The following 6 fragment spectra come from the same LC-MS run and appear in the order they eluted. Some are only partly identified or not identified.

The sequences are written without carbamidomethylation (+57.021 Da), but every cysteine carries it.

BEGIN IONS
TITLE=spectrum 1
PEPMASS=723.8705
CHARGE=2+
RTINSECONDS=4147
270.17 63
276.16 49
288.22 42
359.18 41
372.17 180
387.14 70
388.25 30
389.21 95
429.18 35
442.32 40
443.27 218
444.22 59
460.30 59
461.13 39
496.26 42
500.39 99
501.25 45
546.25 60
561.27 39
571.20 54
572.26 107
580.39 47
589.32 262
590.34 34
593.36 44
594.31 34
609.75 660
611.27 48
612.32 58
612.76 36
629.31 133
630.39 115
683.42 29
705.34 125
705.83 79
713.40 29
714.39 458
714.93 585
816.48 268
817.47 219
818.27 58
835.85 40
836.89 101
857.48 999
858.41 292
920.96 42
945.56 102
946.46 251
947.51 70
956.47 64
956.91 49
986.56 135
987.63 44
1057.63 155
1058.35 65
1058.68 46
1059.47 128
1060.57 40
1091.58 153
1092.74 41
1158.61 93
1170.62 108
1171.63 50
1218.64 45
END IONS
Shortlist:
  QFLAEPGTQDAIR picked at isotope +1	0.99
Share of listed intensity explained: 49% | Backbone bonds with an ion: 6 of 12 | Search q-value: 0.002 | From protein: Peptidylprolyl isomerase (AB1Y20_016805, A0AB34IAT0) | Residues: 15-27
Fragment matches: y2 (288.22); y3 (359.18); y8 (857.48); y9 (986.56); y10 (1057.63); y11 (1170.62); b2 (276.16); b3 (389.21); b4 (460.30); b5 (589.32); b11 (1158.61); y2-18 (270.17); b3-17 (372.17); b4-18 (442.32); b4-17 (443.27); b5-17 (572.26); a5 (561.27); a8 (816.48); parent-18^2+ (714.39); b4-17 isotope (444.22); b5 isotope (590.34); y8 isotope (858.41); y9 isotope (987.63); y11 isotope (1171.63)

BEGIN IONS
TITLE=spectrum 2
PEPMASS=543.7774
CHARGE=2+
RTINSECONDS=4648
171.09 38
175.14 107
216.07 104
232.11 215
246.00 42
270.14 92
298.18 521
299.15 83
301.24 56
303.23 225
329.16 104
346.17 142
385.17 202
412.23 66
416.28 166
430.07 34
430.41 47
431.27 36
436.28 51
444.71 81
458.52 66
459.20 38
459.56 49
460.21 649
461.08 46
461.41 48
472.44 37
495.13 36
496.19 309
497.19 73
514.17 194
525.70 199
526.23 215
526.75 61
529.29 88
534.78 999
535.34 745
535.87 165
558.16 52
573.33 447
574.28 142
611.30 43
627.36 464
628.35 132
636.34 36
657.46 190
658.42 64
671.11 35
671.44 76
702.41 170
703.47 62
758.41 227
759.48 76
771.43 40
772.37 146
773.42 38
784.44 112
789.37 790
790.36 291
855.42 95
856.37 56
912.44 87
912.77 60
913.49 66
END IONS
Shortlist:
  (+27.99)-GLVSEINNGR	0.90
Share of listed intensity explained: 65% | Backbone bonds with an ion: 8 of 9 | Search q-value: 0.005
Fragment matches: y1 (175.14); y2 (232.11); y3 (346.17); y4 (460.21); y5 (573.33); y6 (702.41); y7 (789.37); y8^2+ (444.71); b3 (298.18); b4 (385.17); b5 (514.17); b6 (627.36); b8 (855.42); b9 (912.44); y3-17 (329.16); y7-18 (771.43); y7-17 (772.37); b5-18 (496.19); a2 (171.09); a3 (270.14); parent-18^2+ (534.78); y4 isotope (461.08); b5-18 isotope (497.19); y5 isotope (574.28); b6 isotope (628.35); y6 isotope (703.47); y7-17 isotope (773.42); y7 isotope (790.36); b8 isotope (856.37)

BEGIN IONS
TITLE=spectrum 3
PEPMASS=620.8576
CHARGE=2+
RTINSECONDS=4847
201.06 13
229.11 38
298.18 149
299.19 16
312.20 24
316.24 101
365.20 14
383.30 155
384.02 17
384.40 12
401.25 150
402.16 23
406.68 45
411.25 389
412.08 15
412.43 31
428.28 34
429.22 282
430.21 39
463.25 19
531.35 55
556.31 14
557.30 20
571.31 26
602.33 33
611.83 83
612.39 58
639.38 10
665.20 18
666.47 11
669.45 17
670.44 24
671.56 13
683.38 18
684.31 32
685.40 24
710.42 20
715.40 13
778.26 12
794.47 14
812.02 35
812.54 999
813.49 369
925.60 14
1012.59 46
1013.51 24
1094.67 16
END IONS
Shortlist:
  IDSIPIAN(+0.98)GVIK	0.90
Share of listed intensity explained: 79% | Backbone bonds with an ion: 5 of 11 | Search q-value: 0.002
Fragment matches: y5 (531.35); y6 (602.33); y8 (812.54); y8^2+ (406.68); y10 (1012.59); b2 (229.11); b3 (316.24); b4 (429.22); b6 (639.38); b7 (710.42); b3-18 (298.18); b4-18 (411.25); a4 (401.25); parent-18^2+ (611.83); b4-18 isotope (412.08); b4 isotope (430.21); y8 isotope (813.49); y10 isotope (1013.51)

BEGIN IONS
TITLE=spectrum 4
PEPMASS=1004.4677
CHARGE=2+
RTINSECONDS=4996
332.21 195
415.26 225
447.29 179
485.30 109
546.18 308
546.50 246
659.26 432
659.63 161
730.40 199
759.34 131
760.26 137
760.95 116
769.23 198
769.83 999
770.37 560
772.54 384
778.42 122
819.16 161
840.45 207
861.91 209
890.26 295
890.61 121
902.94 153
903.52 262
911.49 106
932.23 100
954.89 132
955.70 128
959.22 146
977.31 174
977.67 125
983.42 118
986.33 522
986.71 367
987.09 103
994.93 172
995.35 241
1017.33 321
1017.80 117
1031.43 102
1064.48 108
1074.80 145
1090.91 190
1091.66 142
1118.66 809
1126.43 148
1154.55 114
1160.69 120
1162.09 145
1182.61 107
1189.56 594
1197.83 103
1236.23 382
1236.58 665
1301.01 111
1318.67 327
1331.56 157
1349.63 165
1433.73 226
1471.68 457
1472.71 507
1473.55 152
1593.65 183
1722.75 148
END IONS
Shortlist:
  (+27.99)-GTVECDEASQMLIVDGKK	0.85
Share of listed intensity explained: 44% | Backbone bonds with an ion: 14 of 17 | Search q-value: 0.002
Fragment matches: y3 (332.21); y4 (447.29); y5 (546.18); y6 (659.26); y7 (772.54); y8 (903.52); y9 (1031.43); y10 (1118.66); y11 (1189.56); y12 (1318.67); y13 (1433.73); y14 (1593.65); y15 (1722.75); y15^2+ (861.91); y16^2+ (911.49); b4 (415.26); b7 (819.16); b8 (890.26); b9 (977.31); b11 (1236.58); b12 (1349.63); b9-18 (959.22); b12-18 (1331.56); parent-18^2+ (995.35)

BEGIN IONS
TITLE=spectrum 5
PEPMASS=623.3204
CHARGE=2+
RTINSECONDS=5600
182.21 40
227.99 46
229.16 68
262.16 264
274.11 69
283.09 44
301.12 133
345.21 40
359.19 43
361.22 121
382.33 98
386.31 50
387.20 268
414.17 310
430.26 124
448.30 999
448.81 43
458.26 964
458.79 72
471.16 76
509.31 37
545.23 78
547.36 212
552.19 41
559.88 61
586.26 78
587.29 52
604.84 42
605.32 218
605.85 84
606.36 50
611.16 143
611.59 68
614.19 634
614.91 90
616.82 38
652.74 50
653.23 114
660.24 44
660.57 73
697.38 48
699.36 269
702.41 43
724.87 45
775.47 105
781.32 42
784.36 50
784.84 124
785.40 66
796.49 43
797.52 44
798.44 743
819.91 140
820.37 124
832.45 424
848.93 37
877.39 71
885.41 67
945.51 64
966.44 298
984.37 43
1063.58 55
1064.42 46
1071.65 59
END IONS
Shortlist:
  (+27.99)-TGNLGDLVSVSR	0.90
Share of listed intensity explained: 57% | Backbone bonds with an ion: 9 of 11 | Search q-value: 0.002 | From protein: Large ribosomal subunit protein eL22 (AB1Y20_017734, A0AB34JNE2) | Residues: 51-62
Fragment matches: y2 (262.16); y3 (361.22); y4 (448.30); y5 (547.36); y7 (775.47); y8 (832.45); y9 (945.51); b3 (301.12); b4 (414.17); b5 (471.16); b6 (586.26); b7 (699.36); b8 (798.44); b9 (885.41); b10 (984.37); b11 (1071.65); y4-18 (430.26); b3-18 (283.09); b8-17 (781.32); b10-18 (966.44); a4 (386.31); parent-18^2+ (614.19)

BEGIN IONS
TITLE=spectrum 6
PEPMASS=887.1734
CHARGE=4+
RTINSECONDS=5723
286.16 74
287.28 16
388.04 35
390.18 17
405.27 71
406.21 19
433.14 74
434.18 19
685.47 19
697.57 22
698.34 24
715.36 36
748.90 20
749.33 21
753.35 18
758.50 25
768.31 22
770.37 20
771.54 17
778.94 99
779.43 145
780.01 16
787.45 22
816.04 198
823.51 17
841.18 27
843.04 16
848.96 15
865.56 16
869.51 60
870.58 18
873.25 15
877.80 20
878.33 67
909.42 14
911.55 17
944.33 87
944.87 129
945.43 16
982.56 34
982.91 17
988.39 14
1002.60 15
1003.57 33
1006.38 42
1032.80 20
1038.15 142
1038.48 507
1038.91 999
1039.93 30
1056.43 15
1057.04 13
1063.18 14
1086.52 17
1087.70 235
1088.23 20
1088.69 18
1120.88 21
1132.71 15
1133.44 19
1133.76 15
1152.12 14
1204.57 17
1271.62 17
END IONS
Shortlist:
  ADVFPANPTGTTAPDHCALIHLN(+0.98)EPCILENTR	0.35
  ADVFPANPTGTTAPDHCALIHLNEPCILENTR picked at isotope +1	0.30
  ADVFPANPTGTTAPDHCALIHLNEPCILEN(+0.98)TR	0.15
Either deamidation, or the instrument picked a heavier isotope.
Fragment matches (top candidate): y25^3+ (944.87); y26^3+ (982.56); y27^3+ (1006.38); y28^3+ (1038.91); y29^3+ (1087.70); y30^3+ (1120.88); b3 (286.16); b4 (433.14); b7 (715.36); b7-17 (698.34); a4 (405.27); b4 isotope (434.18)

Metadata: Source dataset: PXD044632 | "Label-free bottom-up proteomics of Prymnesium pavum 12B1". The sample under study is from Prymnesium parvum. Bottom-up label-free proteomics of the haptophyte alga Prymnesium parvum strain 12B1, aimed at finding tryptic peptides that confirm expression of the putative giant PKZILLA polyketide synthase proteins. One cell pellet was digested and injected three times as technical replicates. Conditions of this sample: strain: 12B1; material: lyophilized cell pellet; extract: tryptic peptides (urea/SDS lysate). Digest: trypsin. The instrument was Orbitrap Fusion, and the fragmentation method was CID. Fragment tolerance: 0.5 m/z.